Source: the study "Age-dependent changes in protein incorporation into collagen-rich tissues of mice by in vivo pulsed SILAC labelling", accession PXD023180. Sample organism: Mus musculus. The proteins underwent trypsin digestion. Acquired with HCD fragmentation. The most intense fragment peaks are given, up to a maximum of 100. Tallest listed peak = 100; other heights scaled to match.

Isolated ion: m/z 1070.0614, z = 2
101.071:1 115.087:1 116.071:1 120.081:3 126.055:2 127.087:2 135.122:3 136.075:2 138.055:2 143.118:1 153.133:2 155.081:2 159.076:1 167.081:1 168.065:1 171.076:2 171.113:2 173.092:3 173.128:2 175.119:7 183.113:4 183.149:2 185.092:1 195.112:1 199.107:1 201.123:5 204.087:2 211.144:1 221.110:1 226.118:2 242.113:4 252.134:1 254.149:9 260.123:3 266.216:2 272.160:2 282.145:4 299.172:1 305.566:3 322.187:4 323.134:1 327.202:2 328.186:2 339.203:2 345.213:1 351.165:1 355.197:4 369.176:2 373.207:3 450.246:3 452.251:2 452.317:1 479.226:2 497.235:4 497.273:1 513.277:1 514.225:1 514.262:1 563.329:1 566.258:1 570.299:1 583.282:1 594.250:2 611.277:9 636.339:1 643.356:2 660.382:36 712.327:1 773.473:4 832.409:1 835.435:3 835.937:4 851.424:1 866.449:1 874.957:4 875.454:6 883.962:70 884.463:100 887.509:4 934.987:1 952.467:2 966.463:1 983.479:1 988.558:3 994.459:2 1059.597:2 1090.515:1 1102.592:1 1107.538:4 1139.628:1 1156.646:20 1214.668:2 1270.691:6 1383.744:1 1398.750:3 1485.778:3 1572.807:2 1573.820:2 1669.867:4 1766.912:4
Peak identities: y1+ +R (175.119) | y2+ +F (322.187) | y3+ +Q (450.246) | y4+ +L (563.329) | y5+ +P (660.382) | y6+ +I (773.473) | y7+ +N (887.509) | y8+ +T (988.558) | y9+ +A (1059.597) | y10+ +P (1156.646) | y11+ +N (1270.691) | y12+ +Q (1398.750) | y13+ +S (1485.778) | y14+ +S (1572.807) | y15+ +P (1669.867) | y15++ (835.435) | y16+ +P (1766.912) | y16++ (883.962) | b2+ +LS (201.123) | b3+ +A (272.160) | b4+ +T (373.207) | b10+ (983.479) | y5-NH3+ (643.356) | y10-NH3+ (1139.628) | y16-H2O++ (874.957) | y16-NH3++ (875.454) | b2-H2O+ (183.113) | b3-H2O+ (254.149) | b4-H2O+ (355.197) | b5-H2O+ (452.251) | b7-H2O+ (636.339) | b9-H2O+ (851.424) | a2+ (173.128) | a4+ (345.213) | int(AT-H2O) (155.081) | int(SA) (159.076) | int(PS-H2O) (167.081) | int(TP-CO) (171.113) | int(AT) (173.092) | int(IP-CO) (183.149) | int(PS) (185.092) | int(PP) (195.112) | int(TP) (199.107) | int(IP) (211.144) | int(SAT-H2O) (242.113) | int(SAT) (260.123) | int(PPS) (282.145) | int(PLQ) (339.203) | int(PPSS) (369.176) | int(PPSSQ) (497.235) | int(PATNI) (497.273) | int(PSSQN) (514.225) | int(PPSSQN) (611.277) | immonium Q (101.071) | immonium F (120.081) | y15++ isotope (835.937) | y16++ isotope (884.463) | y14+ isotope (1573.820)
Likeliest peptide: LSATPPSSQNPATNIPLQFR
Certainty: 0.99
Monoisotopic mass: 2138.1120 Da
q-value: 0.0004
Protein match: Neutrophilic granule protein (Ngp, O08692)
Position in protein: 51-70
Observed mass: 2138.108 Da
Order not shown by the fragments: L1-S2